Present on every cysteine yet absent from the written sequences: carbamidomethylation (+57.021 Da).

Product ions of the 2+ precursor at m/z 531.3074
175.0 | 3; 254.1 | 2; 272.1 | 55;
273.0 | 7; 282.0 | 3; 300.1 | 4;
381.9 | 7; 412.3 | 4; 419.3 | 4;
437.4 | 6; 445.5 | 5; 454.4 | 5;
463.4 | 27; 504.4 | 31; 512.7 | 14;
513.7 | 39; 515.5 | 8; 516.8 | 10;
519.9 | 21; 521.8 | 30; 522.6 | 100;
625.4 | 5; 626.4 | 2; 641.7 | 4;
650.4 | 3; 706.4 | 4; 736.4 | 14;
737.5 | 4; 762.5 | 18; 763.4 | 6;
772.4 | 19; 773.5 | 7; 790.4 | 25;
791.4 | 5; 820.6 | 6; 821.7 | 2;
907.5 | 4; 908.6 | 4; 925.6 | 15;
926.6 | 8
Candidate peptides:
- K(+8.01)YHNVGLSK(+8.01) (confidence 99%)
Formula: C35[13C]12H76N10[15N]4O13
Mass error: +0.2 ppm
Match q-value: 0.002
Precursor neutral mass: 1060.600 Da
Order taken from the database: N4-V5, G6-L7, S8-K9
Annotation: 522.6 (prec-H2O²⁺), 272.1 (a2), 463.4 (y8²⁺), 762.5 (y7), 925.6 (y8), 926.6 (y8 iso1), 381.9 (y7²⁺), 820.6 (b7), 763.4 (y7 iso1), 437.4 (b3), 625.4 (y6), 300.1 (b2), 412.3 (y4), 419.3 (b3-H2O), 650.4 (b5), 626.4 (y6 iso1), 821.7 (b7 iso1)

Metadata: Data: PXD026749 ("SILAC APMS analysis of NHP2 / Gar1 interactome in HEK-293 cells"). The specimen is from Homo sapiens. Sample conditions: strain: HEK293 Flp-In T-REx; material: GFP-Trap immunoprecipitate from whole-cell extract; treatment: doxycycline induction of GFP-tagged bait; time: 3 h induction; extract: SDS-PAGE gel slices, in-gel trypsin digest; mixed silac conditions: parental control cells (light), GFP-NHP2 (medium), GFP-GAR1 (heavy). Protein digestion was performed with trypsin. Analysis was carried out on LTQ Orbitrap Elite. Low-resolution MS/MS; allow 0.5 m/z on fragment masses.